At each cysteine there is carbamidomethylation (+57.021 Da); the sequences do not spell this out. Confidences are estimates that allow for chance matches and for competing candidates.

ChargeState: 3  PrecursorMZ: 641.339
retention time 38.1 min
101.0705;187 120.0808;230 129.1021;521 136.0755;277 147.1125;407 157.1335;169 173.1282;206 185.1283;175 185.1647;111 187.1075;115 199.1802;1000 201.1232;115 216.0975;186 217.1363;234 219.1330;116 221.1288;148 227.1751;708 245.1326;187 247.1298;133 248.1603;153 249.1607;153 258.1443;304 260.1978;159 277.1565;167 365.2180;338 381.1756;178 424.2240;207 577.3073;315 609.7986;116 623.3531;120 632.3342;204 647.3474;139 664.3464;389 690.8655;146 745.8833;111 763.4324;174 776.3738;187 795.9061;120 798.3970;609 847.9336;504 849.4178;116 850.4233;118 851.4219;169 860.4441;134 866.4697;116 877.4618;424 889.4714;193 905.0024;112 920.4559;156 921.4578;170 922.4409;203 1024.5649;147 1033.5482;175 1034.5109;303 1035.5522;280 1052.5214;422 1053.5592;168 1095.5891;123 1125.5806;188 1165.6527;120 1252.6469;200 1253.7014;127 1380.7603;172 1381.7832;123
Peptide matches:
- LLVSQGASIYIENKEEK as its M+1 isotope (confidence 0.90)
Calculated mass: 1920.0204 Da | Matched intensity: 44% | Protein match: 26S proteasome non-ATPase regulatory subunit 10 (PSMD10, O75832) | Residues: 190-206 | Protein's organism: Homo sapiens | Precursor neutral mass: 1920.995 Da (M+1 peak)
Matched peaks:
101.0705;187 [imm. Q] 120.0808;230 [?] 129.1021;521 [y_1-H2O] 136.0755;277 [imm. Y] 147.1125;407 [y_1] 157.1335;169 [?] 173.1282;206 [?] 185.1283;175 [?] 185.1647;111 [?] 187.1075;115 [?] 199.1802;1000 [a_2] 201.1232;115 [?] 216.0975;186 [int(GAS)] 217.1363;234 [?] 219.1330;116 [?] 221.1288;148 [?] 227.1751;708 [b_2] 245.1326;187 [?] 247.1298;133 [?] 248.1603;153 [?] 249.1607;153 [?] 258.1443;304 [y_2-H2O] 260.1978;159 [?] 277.1565;167 [?] 365.2180;338 [?] 381.1756;178 [?] 424.2240;207 [?] 577.3073;315 [?] 609.7986;116 [?] 623.3531;120 [?] 632.3342;204 [?] 647.3474;139 [y_5] 664.3464;389 [?] 690.8655;146 [y_12²⁺] 745.8833;111 [y_13-H2O²⁺] 763.4324;174 [?] 776.3738;187 [y_6] 795.9061;120 [?] 798.3970;609 [y_14²⁺] 847.9336;504 [y_15²⁺] 849.4178;116 [?] 850.4233;118 [?] 851.4219;169 [?] 860.4441;134 [?] 866.4697;116 [?] 877.4618;424 [?] 889.4714;193 [y_7] 905.0024;112 [?] 920.4559;156 [?] 921.4578;170 [?] 922.4409;203 [?] 1024.5649;147 [?] 1033.5482;175 [?] 1034.5109;303 [y_8-H2O] 1035.5522;280 [?] 1052.5214;422 [y_8] 1053.5592;168 [?] 1095.5891;123 [?] 1125.5806;188 [?] 1165.6527;120 [?] 1252.6469;200 [y_10] 1253.7014;127 [?] 1380.7603;172 [?] 1381.7832;123 [?]

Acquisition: Biological source: Homo sapiens. Digest: trypsin. Which fragmentation method? HCD.